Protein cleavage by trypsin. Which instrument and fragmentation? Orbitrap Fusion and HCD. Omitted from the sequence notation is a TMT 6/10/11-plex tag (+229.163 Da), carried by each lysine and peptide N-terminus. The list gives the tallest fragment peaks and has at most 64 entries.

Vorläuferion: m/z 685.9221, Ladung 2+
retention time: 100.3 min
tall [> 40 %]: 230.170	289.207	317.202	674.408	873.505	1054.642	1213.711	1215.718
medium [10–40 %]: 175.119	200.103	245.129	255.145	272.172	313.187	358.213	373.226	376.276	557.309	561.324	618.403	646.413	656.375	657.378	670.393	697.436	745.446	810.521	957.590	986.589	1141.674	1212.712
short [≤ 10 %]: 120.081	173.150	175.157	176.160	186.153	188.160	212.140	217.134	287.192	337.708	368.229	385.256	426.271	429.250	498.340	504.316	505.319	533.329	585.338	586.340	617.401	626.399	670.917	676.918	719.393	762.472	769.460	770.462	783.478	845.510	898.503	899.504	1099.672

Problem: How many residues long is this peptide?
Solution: It has 10 residues.

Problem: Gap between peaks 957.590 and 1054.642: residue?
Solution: Delta = 97.052; match: proline (P) (residue mass 97.053).

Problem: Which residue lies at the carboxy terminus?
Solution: R (arginine).

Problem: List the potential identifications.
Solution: SPFIAQILPR
Est. probability: 99%

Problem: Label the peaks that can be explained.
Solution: 120.08 is imm F; 175.12 is y1; 200.10 is internal AQ; 217.13 is internal PF-28; 230.17 is cleaved tag; 245.13 is internal PF; 255.15 is y2-17; 272.17 is y2; 289.21 is a1; 313.19 is internal IAQ; 317.20 is b1; 358.21 is internal PFI; 368.23 is y3-17; 385.26 is y3; 426.27 is internal IAQI; 429.25 is internal PFIA; 498.34 is y4; 533.33 is a3; 557.31 is internal PFIAQ; 561.32 is b3; 626.40 is y5; 646.41 is a4; 670.39 is internal PFIAQI; 674.41 is b4; 676.92 is parent-18^2+; 697.44 is y6; 745.45 is b5; 810.52 is y7; 845.51 is a6; 873.51 is b6; 957.59 is y8; 986.59 is b7; 1054.64 is y9; 1099.67 is b8

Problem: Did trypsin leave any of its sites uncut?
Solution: Zero.

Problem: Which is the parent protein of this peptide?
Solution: Filamin-A (cher, Q9VEN1), residues 629 to 638.